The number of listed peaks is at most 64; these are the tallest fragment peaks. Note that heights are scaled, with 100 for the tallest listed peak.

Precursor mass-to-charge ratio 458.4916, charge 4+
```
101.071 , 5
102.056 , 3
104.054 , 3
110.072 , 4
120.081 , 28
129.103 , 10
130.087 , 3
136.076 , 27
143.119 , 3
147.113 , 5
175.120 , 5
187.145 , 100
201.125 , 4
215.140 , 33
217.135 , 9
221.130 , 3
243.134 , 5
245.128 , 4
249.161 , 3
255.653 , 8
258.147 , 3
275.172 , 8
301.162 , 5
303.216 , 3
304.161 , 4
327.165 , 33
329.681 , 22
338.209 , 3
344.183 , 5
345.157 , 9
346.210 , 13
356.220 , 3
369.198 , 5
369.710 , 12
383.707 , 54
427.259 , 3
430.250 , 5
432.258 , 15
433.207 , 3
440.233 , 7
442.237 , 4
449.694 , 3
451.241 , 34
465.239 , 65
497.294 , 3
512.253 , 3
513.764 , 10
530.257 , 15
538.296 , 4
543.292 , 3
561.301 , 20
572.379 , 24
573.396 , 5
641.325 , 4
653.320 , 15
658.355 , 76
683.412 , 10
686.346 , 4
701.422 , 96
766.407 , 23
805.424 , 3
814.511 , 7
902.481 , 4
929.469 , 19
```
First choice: MRLHDLYPFPEERK, 99%
Elemental formula: C83H127N23O22S
Calculated monoisotopic mass: 1829.9247 Da
From protein: Large ribosomal subunit protein uL15 (rplO, Q72CG1)
Position in protein: 1-14
Taxon: Nitratidesulfovibrio vulgaris
What each peak is: 658.355 (y5), 465.239 (b7^2+), 383.707 (b6^2+), 327.165 (b5^2+), 120.081 (immonium F), 136.076 (immonium Y), 766.407 (b6), 329.681 (y5^2+), 561.301 (y4), 929.469 (b7), 653.320 (b5), 432.258 (y3), 129.103 (y1-18), 513.764 (b8^2+), 217.135 (internal-PF-28), 147.113 (y1), 110.072 (immonium H), 245.128 (internal-PF), 902.481 (y7), 538.296 (b4), 641.325 (y5-17), 805.424 (y6), 104.054 (immonium M), 102.056 (immonium E), 303.216 (y2), 543.292 (y4-18), 130.087 (y1-17)

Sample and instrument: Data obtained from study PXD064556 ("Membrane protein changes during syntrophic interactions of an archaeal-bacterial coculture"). Species listed for the study: Nitratidesulfovibrio vulgaris str. Hildenborough and Methanococcus maripaludis S2. Proteins were subjected to digestion with trypsin. Tandem mass spectra were obtained on Orbitrap Exploris 480 by means of HCD fragmentation.